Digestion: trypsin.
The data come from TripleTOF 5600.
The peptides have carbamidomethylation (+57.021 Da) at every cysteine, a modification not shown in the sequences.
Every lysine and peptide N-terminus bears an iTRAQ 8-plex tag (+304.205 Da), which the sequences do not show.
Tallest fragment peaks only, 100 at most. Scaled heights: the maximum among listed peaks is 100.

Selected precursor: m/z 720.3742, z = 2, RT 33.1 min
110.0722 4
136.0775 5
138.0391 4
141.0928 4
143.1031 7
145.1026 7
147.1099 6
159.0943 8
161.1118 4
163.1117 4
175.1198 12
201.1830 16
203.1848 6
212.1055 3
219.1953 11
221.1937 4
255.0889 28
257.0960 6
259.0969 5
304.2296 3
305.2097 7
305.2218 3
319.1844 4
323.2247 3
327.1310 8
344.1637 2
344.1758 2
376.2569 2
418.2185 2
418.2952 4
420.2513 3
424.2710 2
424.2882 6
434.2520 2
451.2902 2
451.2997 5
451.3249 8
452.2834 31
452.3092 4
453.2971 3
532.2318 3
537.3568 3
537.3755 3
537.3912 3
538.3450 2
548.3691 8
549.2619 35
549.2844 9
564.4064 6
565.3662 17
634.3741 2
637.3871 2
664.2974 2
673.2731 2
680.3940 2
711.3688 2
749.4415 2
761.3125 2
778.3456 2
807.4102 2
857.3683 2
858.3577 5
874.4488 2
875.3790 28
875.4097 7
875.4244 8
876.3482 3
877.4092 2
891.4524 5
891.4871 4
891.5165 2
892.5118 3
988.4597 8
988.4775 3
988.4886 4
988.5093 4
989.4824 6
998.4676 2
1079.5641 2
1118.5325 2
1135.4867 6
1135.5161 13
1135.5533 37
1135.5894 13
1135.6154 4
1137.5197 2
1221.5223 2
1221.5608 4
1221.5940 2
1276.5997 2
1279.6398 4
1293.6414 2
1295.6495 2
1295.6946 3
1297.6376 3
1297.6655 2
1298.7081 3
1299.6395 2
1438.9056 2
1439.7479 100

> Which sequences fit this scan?
FLPNDMGWR (99%)

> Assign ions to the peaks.
175.1198 = y1+ +R | 418.2185 = y3+ +GW | 549.2619 = y4+ +M | 664.2974 = y5+ +D | 778.3456 = y6+ +N | 875.3790 = y7+ +P | 988.4597 = y8+ +L | 452.2834 = b1+ +F | 565.3662 = b2+ +L | 891.4871 = b5+ +PND | 1079.5641 = b7+ +MG | 344.1758 = y2-NH3+ | 532.2318 = y4-NH3+ | 761.3125 = y6-NH3+ | 857.3683 = y7-H2O+ | 858.3577 = y7-NH3+ | 874.4488 = b5-NH3+ | 424.2882 = a1+ | 537.3755 = a2+ | 711.3688 = parent-H2O++ | 1439.7479 = parent+ | 327.1310 = int. PND | 159.0943 = immonium W